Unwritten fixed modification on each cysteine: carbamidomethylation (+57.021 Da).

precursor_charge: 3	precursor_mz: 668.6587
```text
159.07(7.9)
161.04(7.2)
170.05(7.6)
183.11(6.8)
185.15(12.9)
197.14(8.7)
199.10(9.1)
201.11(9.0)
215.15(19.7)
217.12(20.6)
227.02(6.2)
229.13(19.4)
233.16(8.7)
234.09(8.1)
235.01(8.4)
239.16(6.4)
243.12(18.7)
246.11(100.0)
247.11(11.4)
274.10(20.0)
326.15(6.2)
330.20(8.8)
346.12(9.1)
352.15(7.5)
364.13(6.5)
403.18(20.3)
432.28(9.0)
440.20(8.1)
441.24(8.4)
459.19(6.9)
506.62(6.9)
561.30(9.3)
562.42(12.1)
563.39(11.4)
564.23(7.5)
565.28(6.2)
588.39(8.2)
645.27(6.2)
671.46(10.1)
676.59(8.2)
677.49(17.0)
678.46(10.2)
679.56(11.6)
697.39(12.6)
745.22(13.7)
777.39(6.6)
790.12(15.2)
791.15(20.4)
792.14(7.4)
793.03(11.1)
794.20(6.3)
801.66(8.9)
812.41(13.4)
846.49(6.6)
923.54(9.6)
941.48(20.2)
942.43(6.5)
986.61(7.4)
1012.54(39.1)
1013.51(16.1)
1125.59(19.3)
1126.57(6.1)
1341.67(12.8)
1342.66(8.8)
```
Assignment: CLELFSELAEDK[+8.0142]ENYK[+8.0142]
Confidence: 99%
PTMs: a heavy SILAC label on K12 and a heavy SILAC label on K16
Formula: C75[13C]12H134N16[15N]4O31S
Precursor mass error: +0.7 ppm
Cleavages seen: 11 of 15
Source protein: Heat shock protein HSP 90-beta (HSP90AB1, P08238)
Position in protein: 412-427
Protein's organism: Homo sapiens
Neutral mass: 2002.954 Da
Residues the ladder does not order: C1-L2, S6-E7, N14-K16
Interpreted peaks: {"246.11": "a2", "274.10": "b2", "403.18": "b3", "432.28": "y3", "440.20": "b7(2+)", "506.62": "y8(2+)", "561.30": "y4", "671.46": "y11(2+)", "697.39": "y5", "745.22": "y12(2+)", "801.66": "y13(2+)", "812.41": "y6", "923.54": "y7-18", "941.48": "y7", "942.43": "y7 13C", "1012.54": "y8", "1013.51": "y8 13C", "1125.59": "y9", "1126.57": "y9 13C", "1341.67": "y11", "1342.66": "y11 13C"}

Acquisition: Material from Homo sapiens was analysed. The instrument used was Orbitrap Fusion. Fragment tolerance: 0.5 m/z.